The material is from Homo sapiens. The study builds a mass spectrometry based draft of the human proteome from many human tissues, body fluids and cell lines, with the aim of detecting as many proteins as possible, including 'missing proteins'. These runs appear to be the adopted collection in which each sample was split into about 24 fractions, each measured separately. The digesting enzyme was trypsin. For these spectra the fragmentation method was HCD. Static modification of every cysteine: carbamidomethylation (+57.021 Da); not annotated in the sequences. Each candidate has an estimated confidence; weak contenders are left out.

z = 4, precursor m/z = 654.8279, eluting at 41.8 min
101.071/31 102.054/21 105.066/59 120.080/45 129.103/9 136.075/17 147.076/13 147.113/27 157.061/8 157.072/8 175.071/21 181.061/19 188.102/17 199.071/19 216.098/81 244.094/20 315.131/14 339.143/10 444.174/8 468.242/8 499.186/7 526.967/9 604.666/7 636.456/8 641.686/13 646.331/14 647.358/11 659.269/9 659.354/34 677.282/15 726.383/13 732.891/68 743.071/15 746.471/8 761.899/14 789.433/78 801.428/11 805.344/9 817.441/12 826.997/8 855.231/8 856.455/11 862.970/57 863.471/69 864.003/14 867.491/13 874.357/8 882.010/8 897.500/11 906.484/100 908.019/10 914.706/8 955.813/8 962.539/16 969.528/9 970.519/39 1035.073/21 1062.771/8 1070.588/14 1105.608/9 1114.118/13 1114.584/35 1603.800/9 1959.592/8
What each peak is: y(15)^2 = 906.484, b(2) = 216.098, y(13)^2 = 789.433, y(14)^2+i = 863.471, y(12)^2 = 732.891, y(14)^2 = 862.970, Imm-F = 120.080, y(16)^2 = 970.519, y(11)^2 = 659.354, Imm-Q = 101.071, y(1) = 147.113, Imm-E = 102.054, SS internal = 175.071, b(2)-NH3 = 199.071, a(2) = 188.102, b(7) = 677.282, SS-CO internal = 147.076, y(16)^3 = 647.358, b(7)-H2O = 659.269, y(1)-H2O = 129.103, b(8) = 805.344, b(9)-H2O = 874.357, SS-H2O internal = 157.061, y(15)^3 = 604.666
Sequence: SQSSSAEQSFLFSREEADTLRLK (confidence 90%)
Modified residues: none; Molecular formula: C111H178N32O41; Calculated mass: 2615.2827 Da; Precursor mass error: -0.1 ppm; Backbone bonds with an ion: 8 of 22; From protein: Mitotic spindle assembly checkpoint protein MAD1 (MAD1L1, Q9Y6D9); Residues: 482-504; Residues the ladder does not order: S1-Q2, S3-E7, S13-L22